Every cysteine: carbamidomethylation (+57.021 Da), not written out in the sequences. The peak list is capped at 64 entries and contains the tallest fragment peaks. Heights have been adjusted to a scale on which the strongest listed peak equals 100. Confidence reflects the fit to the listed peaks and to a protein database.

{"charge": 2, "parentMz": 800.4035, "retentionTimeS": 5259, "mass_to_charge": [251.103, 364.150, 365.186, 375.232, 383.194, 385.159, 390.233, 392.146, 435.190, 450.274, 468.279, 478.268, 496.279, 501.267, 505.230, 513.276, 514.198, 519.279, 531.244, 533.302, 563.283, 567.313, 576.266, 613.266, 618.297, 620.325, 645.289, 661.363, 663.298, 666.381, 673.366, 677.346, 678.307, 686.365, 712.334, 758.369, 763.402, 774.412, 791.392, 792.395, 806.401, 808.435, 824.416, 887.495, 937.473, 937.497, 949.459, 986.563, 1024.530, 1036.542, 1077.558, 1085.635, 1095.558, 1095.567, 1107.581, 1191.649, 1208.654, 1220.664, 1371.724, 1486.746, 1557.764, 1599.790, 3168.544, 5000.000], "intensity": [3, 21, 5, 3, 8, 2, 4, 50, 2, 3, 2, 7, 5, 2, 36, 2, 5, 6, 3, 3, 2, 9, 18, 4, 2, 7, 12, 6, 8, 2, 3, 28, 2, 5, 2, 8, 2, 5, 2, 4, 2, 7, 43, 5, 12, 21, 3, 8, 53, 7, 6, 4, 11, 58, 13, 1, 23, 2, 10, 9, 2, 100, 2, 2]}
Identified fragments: [(390.233, "y3 +KDK"), (519.279, "y4 +E"), (620.325, "y5 +T"), (677.346, "y6 +G"), (824.416, "y7 +F"), (937.497, "y8 +I"), (1024.530, "y9 +S"), (1095.567, "y10 +A"), (1208.654, "y11 +L"), (1371.724, "y12 +Y"), (686.365, "y12++"), (1486.746, "y13 +D"), (392.146, "b3 +(+42.01)-ADY"), (505.230, "b4 +L"), (576.266, "b5 +A"), (663.298, "b6 +S"), (501.267, "y4-H2O"), (806.401, "y7-H2O"), (1077.558, "y10-H2O"), (645.289, "b6-H2O"), (758.369, "b7-H2O"), (364.150, "a3"), (791.392, "parent-H2O++"), (1599.790, "parent"), (435.190, "internal FGTE")]
Peptide matches:
  (+42.01)-ADYLASIFGTEKDK 0.99
Molecular formula: C72H110N16O25 | Monoisotopic mass: 1598.7828 Da | Error: +6.0 ppm | Share of listed intensity explained: 76% | Cleavages seen: 11 of 13 | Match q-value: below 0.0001 | Observed mass: 1598.792 Da

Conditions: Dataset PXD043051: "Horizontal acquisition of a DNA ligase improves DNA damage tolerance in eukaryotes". The specimen is from Adineta vaga. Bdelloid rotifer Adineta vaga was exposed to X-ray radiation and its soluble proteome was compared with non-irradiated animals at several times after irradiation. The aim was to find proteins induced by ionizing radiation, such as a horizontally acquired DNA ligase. Experimental condition: material: whole animal soluble protein extract. Enzymatic digestion was performed using trypsin. Note that the instrument was timsTOF Pro.